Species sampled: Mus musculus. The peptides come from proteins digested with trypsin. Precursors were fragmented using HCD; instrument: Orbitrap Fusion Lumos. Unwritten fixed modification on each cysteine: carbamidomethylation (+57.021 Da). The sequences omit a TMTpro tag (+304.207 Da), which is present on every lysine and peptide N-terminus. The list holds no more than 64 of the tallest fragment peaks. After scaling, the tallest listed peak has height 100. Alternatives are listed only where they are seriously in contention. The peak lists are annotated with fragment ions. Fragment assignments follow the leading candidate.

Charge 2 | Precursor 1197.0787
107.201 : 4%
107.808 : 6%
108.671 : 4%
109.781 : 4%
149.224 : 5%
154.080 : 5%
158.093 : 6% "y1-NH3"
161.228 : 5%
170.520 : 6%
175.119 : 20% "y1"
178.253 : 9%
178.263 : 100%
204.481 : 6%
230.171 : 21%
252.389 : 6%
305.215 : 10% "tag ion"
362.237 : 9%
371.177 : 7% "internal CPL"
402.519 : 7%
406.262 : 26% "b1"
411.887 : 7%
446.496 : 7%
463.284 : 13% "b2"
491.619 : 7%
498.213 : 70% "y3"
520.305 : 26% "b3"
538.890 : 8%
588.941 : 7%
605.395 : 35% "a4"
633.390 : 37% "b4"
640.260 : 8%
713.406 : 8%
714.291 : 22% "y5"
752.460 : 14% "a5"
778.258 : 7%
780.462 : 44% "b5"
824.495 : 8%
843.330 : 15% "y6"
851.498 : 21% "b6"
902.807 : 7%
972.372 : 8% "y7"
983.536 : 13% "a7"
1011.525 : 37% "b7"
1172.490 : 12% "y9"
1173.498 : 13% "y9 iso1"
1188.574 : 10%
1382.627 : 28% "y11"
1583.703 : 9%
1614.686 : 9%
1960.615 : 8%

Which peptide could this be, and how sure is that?
TGGLFACPLSLEETDCYR (very strong, 99%)

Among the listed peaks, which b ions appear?
b1, b2, b3, b4, b5, b6 and b7.